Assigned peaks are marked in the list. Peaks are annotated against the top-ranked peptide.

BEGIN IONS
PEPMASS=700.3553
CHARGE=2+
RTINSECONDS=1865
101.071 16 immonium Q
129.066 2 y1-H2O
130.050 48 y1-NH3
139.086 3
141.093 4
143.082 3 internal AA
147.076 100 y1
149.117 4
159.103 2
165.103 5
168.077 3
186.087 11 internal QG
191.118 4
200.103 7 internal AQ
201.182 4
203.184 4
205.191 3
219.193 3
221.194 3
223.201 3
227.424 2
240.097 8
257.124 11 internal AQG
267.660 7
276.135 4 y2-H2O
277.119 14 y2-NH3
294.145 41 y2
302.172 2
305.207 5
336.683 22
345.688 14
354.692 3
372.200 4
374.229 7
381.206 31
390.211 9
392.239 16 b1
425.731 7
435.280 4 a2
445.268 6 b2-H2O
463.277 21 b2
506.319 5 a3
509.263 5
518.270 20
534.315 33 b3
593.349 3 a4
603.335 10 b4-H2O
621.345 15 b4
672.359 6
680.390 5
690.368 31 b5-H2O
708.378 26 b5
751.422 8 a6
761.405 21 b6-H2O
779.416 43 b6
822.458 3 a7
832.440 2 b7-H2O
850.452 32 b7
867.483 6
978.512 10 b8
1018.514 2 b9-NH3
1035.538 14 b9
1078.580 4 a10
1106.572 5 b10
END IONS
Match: (+304.21)-SAASSAAQGAFQ 99%
Modified residues: an iTRAQ 8-plex tag on the N-terminus | Theoretical neutral mass: 1398.7046 Da | Mass error: -6.1 ppm | Intensity explained: 73% | Bonds covered: 11 of 11 | Precursor neutral mass: 1398.696 Da | Cleavage: one end was not made by the enzyme | Order not fixed by the main ion series: none

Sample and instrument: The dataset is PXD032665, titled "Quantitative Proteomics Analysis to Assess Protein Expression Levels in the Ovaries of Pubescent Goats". Organism of origin: Capra hircus. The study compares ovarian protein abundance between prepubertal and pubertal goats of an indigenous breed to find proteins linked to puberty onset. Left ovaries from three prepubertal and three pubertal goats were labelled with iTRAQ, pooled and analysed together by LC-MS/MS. Sample conditions: strain: Anhui white goat; material: ovary; itraq mix: prepubertal and pubertal ovaries. Proteolytic enzyme: trypsin. Note that the instrument was Q Exactive HF.